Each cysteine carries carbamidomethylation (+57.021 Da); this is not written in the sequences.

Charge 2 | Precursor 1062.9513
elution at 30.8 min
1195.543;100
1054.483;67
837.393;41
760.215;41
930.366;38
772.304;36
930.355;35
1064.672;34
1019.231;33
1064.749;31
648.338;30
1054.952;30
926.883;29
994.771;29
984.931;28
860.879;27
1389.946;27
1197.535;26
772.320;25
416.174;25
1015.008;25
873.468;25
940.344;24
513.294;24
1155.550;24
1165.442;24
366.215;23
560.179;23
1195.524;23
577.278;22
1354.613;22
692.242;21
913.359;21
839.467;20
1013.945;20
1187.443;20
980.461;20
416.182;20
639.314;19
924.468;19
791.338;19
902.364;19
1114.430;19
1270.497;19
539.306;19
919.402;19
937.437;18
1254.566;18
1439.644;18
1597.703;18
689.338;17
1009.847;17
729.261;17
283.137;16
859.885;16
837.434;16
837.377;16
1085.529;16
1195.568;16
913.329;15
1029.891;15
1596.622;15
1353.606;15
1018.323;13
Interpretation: ASEQIY(ph)GTPSSSPYECLR [probable, 90%]
Modifications: phosphorylation on Y6; Theoretical neutral mass: 2123.8871 Da; Share of listed intensity explained: 27%; Bonds covered: 8 of 17; Source protein: Dynactin subunit 1 (DCTN1, Q14203); Species: Homo sapiens; Precursor neutral mass: 2123.888 Da; Stretches of unproven order: A1-E3, G7-T8, P9-S10, P13-Y14, E15-R18
Peak identities: 416.174 = b_4; 577.278 = y_4; 772.304 = b_6; 837.393 = y_6; 902.364 = a_8; 913.329 = b_8-NH3; 919.402 = y_15²⁺; 930.355 = b_8; 1013.945 = precursor-H3PO4²⁺; 1114.430 = b_10; 1195.543 = y_10; 1270.497 = b_12-H2O; 1353.606 = y_12; 1354.613 = y_12 13C; 1596.622 = y_13

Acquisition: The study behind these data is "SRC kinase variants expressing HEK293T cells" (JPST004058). The sample under study is from Homo sapiens. The digest was prepared with trypsin.